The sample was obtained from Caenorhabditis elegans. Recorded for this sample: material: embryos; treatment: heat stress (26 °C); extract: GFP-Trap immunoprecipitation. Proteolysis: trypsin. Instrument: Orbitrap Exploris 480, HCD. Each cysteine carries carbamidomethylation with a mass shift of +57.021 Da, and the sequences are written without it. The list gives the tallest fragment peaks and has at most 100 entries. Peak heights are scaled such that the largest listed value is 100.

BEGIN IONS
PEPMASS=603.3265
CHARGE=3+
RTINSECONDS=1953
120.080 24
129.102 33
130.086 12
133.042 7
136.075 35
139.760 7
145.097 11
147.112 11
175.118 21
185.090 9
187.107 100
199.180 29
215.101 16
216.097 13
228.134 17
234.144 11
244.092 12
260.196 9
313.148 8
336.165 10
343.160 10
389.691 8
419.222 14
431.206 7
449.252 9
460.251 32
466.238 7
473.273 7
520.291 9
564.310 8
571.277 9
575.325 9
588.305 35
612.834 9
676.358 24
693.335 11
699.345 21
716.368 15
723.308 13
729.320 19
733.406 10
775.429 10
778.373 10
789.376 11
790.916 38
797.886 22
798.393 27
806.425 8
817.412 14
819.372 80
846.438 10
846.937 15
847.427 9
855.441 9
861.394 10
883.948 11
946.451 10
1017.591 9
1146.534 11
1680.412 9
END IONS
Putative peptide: VQDIQAHQLVASVANSK
Confidence: 99%
PTMs: none
Precursor error: -0.6 ppm
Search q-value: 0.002
Protein match: E3 UFM1-protein ligase 1 homolog (ufl-1, Q17750)
Location: 490-506
Taxon: Caenorhabditis elegans
Observed mass: 1806.958 Da
Ions assigned:
m/z 147.112: y(1)
m/z 234.144: y(2)
m/z 419.222: y(4)
m/z 676.358: y(7)
m/z 775.429: y(8)
m/z 612.834: y(12)(2+)
m/z 733.406: y(14)(2+)
m/z 790.916: y(15)(2+)
m/z 228.134: b(2)
m/z 343.160: b(3)
m/z 129.102: y(1)-H2O
m/z 130.086: y(1)-NH3
m/z 846.438: y(16)-NH3(2+)
m/z 846.937: y(16)-NH3(2+) isotope